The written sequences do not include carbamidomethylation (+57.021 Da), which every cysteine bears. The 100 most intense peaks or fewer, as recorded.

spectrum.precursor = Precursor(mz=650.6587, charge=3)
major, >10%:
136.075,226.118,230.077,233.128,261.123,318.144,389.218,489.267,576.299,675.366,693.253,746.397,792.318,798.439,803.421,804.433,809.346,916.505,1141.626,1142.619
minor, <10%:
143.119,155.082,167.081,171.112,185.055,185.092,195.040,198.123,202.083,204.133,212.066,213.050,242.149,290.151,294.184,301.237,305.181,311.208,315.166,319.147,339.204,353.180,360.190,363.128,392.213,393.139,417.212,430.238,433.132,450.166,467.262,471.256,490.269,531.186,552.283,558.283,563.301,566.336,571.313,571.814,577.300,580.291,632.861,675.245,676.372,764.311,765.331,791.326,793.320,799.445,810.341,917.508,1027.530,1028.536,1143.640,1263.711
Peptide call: DNYGPYVPQIGAVSPSTGK
Estimated probability: 0.99
Calculated monoisotopic mass: 1948.9531 Da; Error: +0.6 ppm; Backbone bonds with an ion: 13 of 18; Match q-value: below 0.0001; Taxon: Sordaria macrospora; Neutral mass: 1948.954 Da; Residues whose order the peaks leave open: D1-N2, P5-V7, P8-Q9, G18-K19
Fragment annotation:
- y2, 204.133
- y3, 305.181
- y4, 392.213
- y5, 489.267
- y6, 576.299
- y7, 675.366
- y8, 746.397
- y9, 803.421
- y10, 916.505
- y12, 1141.626
- y12²⁺, 571.313
- b2, 230.077
- b3, 393.139
- b4, 450.166
- b7, 809.346
- y5-H2O, 471.256
- y6-H2O, 558.283
- y11-NH3, 1027.530
- b2-H2O, 212.066
- b2-NH3, 213.050
- b4-NH3, 433.132
- b6-NH3, 693.253
- b7-H2O, 791.326
- b7-NH3, 792.318
- a2, 202.083
- int. IG-CO, 143.119
- int. GP, 155.082
- int. SP-H2O, 167.081
- int. IG, 171.112
- int. SP, 185.092
- int. PQ-CO, 198.123
- int. PQ, 226.118
- int. PY-CO, 233.128
- int. QI, 242.149
- int. PY, 261.123
- int. GAVS, 315.166
- int. YGP, 318.144
- int. PQI, 339.204
- int. PYV, 360.190
- int. GPYV, 417.212
- int. PQIGA, 467.262
- Y immonium, 136.075
- int. YGP isotope, 319.147
- y5 isotope, 490.269
- y6 isotope, 577.300
- y7 isotope, 676.372
- b7-NH3 isotope, 793.320
- y10 isotope, 917.508
- y11-NH3 isotope, 1028.536

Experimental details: Derived from Sordaria macrospora. Sample conditions: strain: R19027 (wild type); genotype: wild type; genome: PRJNA391581; material: mycelium; time: 7 days; medium: BMM liquid medium; method: trypsin digestion, pH 8. Protease used: trypsin.